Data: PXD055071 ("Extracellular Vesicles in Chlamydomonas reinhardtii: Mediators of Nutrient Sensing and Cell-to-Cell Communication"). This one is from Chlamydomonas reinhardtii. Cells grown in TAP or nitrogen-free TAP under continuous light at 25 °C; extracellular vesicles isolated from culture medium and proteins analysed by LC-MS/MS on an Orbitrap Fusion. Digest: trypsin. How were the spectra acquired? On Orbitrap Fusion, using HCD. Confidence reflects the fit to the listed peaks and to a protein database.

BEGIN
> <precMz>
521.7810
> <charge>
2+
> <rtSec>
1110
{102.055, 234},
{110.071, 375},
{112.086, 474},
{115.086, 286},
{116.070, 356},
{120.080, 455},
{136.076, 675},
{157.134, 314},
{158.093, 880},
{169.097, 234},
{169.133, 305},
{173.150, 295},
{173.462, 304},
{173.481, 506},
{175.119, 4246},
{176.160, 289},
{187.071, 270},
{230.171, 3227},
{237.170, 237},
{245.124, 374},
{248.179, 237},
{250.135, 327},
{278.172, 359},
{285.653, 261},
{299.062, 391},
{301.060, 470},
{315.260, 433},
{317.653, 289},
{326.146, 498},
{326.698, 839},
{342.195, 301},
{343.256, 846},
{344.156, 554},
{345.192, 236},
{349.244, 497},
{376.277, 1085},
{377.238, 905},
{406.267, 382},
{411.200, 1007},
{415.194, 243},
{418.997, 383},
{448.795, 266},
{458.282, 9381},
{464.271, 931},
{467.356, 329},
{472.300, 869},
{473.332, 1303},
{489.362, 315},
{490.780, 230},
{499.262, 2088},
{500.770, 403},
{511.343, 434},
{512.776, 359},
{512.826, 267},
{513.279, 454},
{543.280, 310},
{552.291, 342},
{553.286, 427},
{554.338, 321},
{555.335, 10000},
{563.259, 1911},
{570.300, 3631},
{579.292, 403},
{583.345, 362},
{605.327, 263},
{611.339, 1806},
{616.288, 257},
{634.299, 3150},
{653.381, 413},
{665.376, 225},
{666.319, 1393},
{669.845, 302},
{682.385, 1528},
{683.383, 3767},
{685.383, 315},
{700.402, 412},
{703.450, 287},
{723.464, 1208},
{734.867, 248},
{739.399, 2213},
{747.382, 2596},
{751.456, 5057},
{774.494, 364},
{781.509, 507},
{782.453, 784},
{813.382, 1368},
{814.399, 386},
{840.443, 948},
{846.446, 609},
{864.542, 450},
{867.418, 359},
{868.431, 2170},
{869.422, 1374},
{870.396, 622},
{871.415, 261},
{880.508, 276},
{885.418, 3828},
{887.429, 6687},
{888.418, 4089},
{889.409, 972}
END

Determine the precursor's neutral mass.
Using (m/z − 1.00728) × 2, the mass is 1041.547 Da.

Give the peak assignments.
175.119 y1 +R, 579.292 y5, 666.319 y6 +S, 377.238 b1 +[TMT6plex]-F, 464.271 b2 +S, 611.339 b3 +F, 682.385 b4 +A, 739.399 b5 +G, 868.431 b6 +E, 158.093 y1-NH3, 344.156 y3-NH3, 415.194 y4-NH3, 349.244 a1, 583.345 a3, 840.443 a6, 512.776 prec-H2O 2+, 102.055 imm E, 112.086 imm R-NH3, 120.080 imm F, 230.171 intact tag, 513.279 prec-H2O 2+ M+1

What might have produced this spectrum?
[TMT6plex]-FSFAGER
Posterior probability: 98%

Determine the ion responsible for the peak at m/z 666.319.
The signal at m/z 666.319 is annotated y6: the last 6 residues (SFAGER), charge 1+.